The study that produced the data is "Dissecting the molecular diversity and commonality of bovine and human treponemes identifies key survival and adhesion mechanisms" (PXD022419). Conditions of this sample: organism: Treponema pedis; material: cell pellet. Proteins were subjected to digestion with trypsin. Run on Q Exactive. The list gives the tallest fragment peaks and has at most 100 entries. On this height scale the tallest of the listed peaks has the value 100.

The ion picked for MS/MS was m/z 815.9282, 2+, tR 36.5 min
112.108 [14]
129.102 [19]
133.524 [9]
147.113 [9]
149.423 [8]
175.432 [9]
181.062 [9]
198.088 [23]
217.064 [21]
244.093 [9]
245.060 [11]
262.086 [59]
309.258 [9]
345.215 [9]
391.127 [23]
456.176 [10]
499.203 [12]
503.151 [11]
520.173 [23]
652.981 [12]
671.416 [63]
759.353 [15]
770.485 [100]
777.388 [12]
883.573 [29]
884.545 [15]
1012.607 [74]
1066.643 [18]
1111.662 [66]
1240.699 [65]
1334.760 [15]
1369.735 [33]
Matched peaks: y1 +K (147.11), y3 +PT (345.22), y6 +GIR (671.42), y7 +V (770.49), y8 +I (883.57), y9 +E (1012.61), y10 +V (1111.66), b2 +M[Oxidation]N (262.09), b3 +E (391.13), b4 +E (520.17), y1-H2O (129.10), b2-CH4SO (198.09), b2-NH3 (245.06), b4-NH3 (503.15), internal NE (244.09)
Hits:
- M[Oxidation]NEEVEIVGIRPTK 0.99
Modified residues: oxidation on M1 | Elemental formula: C69H119N19O24S | Calculated mass: 1629.8396 Da | Intensity explained: 65%